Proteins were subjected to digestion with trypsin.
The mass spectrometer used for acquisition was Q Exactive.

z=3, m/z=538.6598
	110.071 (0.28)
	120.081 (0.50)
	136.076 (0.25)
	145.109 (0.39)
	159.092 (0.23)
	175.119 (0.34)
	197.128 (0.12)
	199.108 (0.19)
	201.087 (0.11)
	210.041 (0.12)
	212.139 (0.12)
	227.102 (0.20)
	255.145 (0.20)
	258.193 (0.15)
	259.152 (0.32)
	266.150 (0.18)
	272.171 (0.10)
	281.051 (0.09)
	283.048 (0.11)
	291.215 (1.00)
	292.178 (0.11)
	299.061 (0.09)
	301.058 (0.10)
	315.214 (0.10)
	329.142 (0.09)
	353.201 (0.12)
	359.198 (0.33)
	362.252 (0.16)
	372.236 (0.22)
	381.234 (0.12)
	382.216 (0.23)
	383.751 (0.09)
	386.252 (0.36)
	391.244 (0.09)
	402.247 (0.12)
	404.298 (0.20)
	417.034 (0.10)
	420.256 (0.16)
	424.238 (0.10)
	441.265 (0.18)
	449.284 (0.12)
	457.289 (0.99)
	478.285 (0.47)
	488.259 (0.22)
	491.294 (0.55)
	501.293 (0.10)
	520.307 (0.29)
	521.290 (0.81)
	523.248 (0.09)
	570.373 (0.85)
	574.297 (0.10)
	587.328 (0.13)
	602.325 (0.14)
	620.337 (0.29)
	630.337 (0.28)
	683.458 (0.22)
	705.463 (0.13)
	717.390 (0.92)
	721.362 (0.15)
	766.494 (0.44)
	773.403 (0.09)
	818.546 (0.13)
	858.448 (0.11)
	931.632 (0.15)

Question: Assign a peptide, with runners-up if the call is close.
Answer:
- [iTRAQ4plex]-AVAALLTIPEAEK[iTRAQ4plex] - very high

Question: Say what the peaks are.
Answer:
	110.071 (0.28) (n/a)
	120.081 (0.50) (n/a)
	136.076 (0.25) (n/a)
	145.109 (0.39) (tag ion)
	159.092 (0.23) (n/a)
	175.119 (0.34) (n/a)
	197.128 (0.12) (n/a)
	199.108 (0.19) (internal-PE-CO)
	201.087 (0.11) (internal-EA)
	210.041 (0.12) (n/a)
	212.139 (0.12) (n/a)
	227.102 (0.20) (internal-PE)
	255.145 (0.20) (n/a)
	258.193 (0.15) (n/a)
	259.152 (0.32) (n/a)
	266.150 (0.18) (n/a)
	272.171 (0.10) (n/a)
	281.051 (0.09) (n/a)
	283.048 (0.11) (n/a)
	291.215 (1.00) (y1)
	292.178 (0.11) (n/a)
	299.061 (0.09) (n/a)
	301.058 (0.10) (n/a)
	315.214 (0.10) (b2)
	329.142 (0.09) (n/a)
	353.201 (0.12) (n/a)
	359.198 (0.33) (y5²⁺)
	362.252 (0.16) (n/a)
	372.236 (0.22) (n/a)
	381.234 (0.12) (n/a)
	382.216 (0.23) (n/a)
	383.751 (0.09) (n/a)
	386.252 (0.36) (b3)
	391.244 (0.09) (n/a)
	402.247 (0.12) (y2-H2O)
	404.298 (0.20) (n/a)
	417.034 (0.10) (n/a)
	420.256 (0.16) (y2)
	424.238 (0.10) (n/a)
	441.265 (0.18) (n/a)
	449.284 (0.12) (n/a)
	457.289 (0.99) (b4)
	478.285 (0.47) (n/a)
	488.259 (0.22) (n/a)
	491.294 (0.55) (y3)
	501.293 (0.10) (n/a)
	520.307 (0.29) (n/a)
	521.290 (0.81) (n/a)
	523.248 (0.09) (n/a)
	570.373 (0.85) (b5)
	574.297 (0.10) (n/a)
	587.328 (0.13) (n/a)
	602.325 (0.14) (y4-H2O)
	620.337 (0.29) (y4)
	630.337 (0.28) (n/a)
	683.458 (0.22) (b6)
	705.463 (0.13) (n/a)
	717.390 (0.92) (y5)
	721.362 (0.15) (n/a)
	766.494 (0.44) (b7-H2O)
	773.403 (0.09) (n/a)
	818.546 (0.13) (n/a)
	858.448 (0.11) (n/a)
	931.632 (0.15) (n/a)